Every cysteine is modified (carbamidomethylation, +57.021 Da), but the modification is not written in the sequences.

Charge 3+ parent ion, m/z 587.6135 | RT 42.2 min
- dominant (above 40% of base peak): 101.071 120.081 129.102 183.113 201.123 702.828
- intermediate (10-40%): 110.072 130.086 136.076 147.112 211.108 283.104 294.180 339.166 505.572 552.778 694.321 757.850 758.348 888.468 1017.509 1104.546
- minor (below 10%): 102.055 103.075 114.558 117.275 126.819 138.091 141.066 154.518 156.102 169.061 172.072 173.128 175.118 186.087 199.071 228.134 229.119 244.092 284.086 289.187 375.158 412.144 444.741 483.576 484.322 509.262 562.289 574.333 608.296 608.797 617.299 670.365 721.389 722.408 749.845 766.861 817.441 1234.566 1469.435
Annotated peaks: 147.112 y1 | 294.180 y2 | 670.365 y5 | 817.441 y6 | 888.468 y7 | 444.741 y7²⁺ | 1017.509 y8 | 509.262 y8²⁺ | 1104.546 y9 | 552.778 y9²⁺ | 617.299 y10²⁺ | 702.828 y12²⁺ | 766.861 y13²⁺ | 229.119 b2 | 129.102 y1-H2O | 130.086 y1-NH3 | 608.296 y10-H2O²⁺ | 694.321 y12-NH3²⁺ | 757.850 y13-H2O²⁺ | 758.348 y13-NH3²⁺ | 211.108 b2-H2O | 339.166 b3-H2O | 102.055 a1 | 201.123 a2 | 172.072 internal GN | 186.087 internal QG | 228.134 internal VQ | 244.092 internal NE | 101.071 imm. Q | 120.081 imm. F | 136.076 imm. Y | 608.797 y10-H2O²⁺ isotope
Candidate peptides:
1. EVQGNESEAFRGYFK | very high, 99%
PTMs: none; Mass error: +1.2 ppm; Matched intensity: 70%; Bonds covered: 10 of 14; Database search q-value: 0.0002; Organism: Homo sapiens; Neutral mass: 1759.819 Da; Residues the ladder does not order: E1-V2, G4-N5, R11-Y13

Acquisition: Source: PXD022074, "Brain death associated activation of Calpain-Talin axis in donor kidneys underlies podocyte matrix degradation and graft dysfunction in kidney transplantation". Organism(s): Homo sapiens. Experimental condition: run type: fraction series; material: kidney cortex biopsy, pooled; fraction: gel slice 08. Protein cleavage by trypsin. Run on Q Exactive HF.